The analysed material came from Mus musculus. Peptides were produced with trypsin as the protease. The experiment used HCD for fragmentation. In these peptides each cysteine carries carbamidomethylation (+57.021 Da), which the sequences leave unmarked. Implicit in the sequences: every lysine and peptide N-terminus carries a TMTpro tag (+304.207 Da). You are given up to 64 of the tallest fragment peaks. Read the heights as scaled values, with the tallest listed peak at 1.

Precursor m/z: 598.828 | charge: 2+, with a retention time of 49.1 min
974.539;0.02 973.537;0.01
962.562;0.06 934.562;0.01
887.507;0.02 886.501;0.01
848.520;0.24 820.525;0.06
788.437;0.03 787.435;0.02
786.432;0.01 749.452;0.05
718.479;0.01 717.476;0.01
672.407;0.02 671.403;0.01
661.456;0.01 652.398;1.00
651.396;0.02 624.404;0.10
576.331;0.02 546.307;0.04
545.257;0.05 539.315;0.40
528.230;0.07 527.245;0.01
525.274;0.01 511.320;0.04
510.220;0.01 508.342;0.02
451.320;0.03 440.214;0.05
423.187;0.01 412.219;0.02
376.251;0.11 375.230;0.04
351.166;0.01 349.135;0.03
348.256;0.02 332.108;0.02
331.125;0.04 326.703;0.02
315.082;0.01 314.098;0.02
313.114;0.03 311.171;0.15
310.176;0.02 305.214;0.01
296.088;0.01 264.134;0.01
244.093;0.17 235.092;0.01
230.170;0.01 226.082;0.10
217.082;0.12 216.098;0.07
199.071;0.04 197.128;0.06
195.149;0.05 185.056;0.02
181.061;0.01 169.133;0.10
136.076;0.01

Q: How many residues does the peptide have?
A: The peptide has 8 residues.

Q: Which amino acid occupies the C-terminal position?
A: S, serine.

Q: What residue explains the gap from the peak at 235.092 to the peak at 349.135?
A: The step is 114.043; asparagine (N) has residue mass 114.043 and matches it.

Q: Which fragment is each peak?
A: 235.092 y2 +ES | 349.135 y3 +N | 545.257 y5 +PV | 376.251 b1 +A | 539.315 b2 +Y | 652.398 b3 +L | 749.452 b4 +P | 848.520 b5 +V | 962.562 b6 +N | 217.082 y2-H2O | 331.125 y3-H2O | 332.108 y3-NH3 | 527.245 y5-H2O | 528.230 y5-NH3 | 348.256 a1 | 511.320 a2 | 624.404 a3 | 820.525 a5 | 934.562 a6 | 169.133 int(PV-CO) | 197.128 int(PV) | 216.098 int(NE-CO) | 226.082 int(NE-H2O) | 244.093 int(NE) | 311.171 int(PVN) | 440.214 int(PVNE) | 136.076 immonium Y | 305.214 intact tag

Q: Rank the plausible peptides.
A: AYLPVNES
P(correct): 0.99

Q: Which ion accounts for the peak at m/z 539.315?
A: Ion b2 is the peak at m/z 539.315: the first 2 residues (AY), charge 1+.

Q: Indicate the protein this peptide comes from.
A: Elongation factor 2 (Eef2, P58252), residues 786 to 793.